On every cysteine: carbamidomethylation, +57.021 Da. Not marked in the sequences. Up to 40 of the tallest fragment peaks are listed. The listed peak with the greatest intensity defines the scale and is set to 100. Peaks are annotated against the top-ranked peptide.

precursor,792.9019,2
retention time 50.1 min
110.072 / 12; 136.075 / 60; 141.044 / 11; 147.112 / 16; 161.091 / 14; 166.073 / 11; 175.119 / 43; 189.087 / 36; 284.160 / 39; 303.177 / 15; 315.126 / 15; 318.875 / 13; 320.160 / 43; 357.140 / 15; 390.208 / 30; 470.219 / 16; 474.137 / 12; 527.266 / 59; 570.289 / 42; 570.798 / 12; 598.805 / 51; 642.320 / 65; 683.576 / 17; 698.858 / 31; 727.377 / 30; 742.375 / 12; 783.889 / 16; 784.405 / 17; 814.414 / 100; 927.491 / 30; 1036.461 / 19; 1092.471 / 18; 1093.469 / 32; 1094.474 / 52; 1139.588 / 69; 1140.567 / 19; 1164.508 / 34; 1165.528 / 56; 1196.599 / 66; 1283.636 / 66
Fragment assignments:
| m/z | ion |
|---|---|
| 110.072 | immonium H |
| 161.091 | a2 |
| 175.119 | y1 |
| 189.087 | b2 |
| 284.160 | b3-H2O |
| 303.177 | y2 |
| 357.140 | internal-SGPD |
| 390.208 | y3 |
| 527.266 | y4 |
| 570.289 | y10²⁺ |
| 598.805 | y11²⁺ |
| 642.320 | y12²⁺ |
| 698.858 | y13²⁺ |
| 727.377 | y6 |
| 742.375 | y14²⁺ |
| 783.889 | prec-H2O²⁺ |
| 814.414 | y7 |
| 927.491 | y8 |
| 1139.588 | y10 |
| 1196.599 | y11 |
| 1283.636 | y12 |
Shortlist:
* TSLSGPDISSIHSQR: high
Chemical formula: C65H109N21O25
Calculated mass: 1583.7903 Da
Mass error: -0.7 ppm
Intensity explained: 64%
Backbone bonds with an ion: 12 of 14
Precursor neutral mass: 1583.789 Da

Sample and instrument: The sample is from Marchantia polymorpha. Recorded for this sample: run type: fraction series; material: thallus with rhizoids; pooled conditions: Tak-1, Tak-2, Mpfer-1, Mpmri-1; extract: strong cation exchange fractionation; fraction: SCX fraction 8. Proteins were digested with trypsin. MS instrument: Q Exactive Plus | fragmentation: HCD.